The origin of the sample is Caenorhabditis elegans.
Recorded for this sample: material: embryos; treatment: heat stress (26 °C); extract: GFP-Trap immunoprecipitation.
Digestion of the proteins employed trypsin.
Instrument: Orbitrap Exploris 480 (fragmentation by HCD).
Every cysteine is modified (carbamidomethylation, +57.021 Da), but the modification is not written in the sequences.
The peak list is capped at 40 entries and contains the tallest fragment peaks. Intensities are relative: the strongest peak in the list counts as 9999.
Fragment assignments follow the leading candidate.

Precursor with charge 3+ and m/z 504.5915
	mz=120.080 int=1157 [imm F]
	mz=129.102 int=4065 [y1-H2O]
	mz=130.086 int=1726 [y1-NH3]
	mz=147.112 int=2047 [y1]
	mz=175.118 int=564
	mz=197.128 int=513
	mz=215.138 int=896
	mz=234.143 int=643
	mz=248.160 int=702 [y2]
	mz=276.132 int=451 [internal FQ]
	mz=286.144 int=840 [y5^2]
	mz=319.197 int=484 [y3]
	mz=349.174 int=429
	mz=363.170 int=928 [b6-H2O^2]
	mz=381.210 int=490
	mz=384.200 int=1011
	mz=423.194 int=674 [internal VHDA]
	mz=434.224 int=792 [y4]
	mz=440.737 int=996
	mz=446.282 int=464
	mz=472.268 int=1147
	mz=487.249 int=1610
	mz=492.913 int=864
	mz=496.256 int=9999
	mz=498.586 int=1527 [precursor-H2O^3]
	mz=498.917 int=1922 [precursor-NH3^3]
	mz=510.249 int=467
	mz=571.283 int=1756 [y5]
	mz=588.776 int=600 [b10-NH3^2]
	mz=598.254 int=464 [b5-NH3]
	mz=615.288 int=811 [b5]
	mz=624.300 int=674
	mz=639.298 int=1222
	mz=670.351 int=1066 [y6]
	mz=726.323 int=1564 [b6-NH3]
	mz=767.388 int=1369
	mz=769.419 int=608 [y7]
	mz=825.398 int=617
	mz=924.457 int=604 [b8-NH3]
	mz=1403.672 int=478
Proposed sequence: QTTHFQVVHDATK
ID confidence: firm
Chemical formula: C66H102N20O21
Mass error: -0.1 ppm
Share of listed intensity explained: 50%
Cleavages seen: 8 of 12
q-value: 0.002
Protein match: Chromo domain-containing protein (cec-5, Q19973)
Residues: 20-32
Organism: Caenorhabditis elegans
Stretches of unproven order: Q1-F5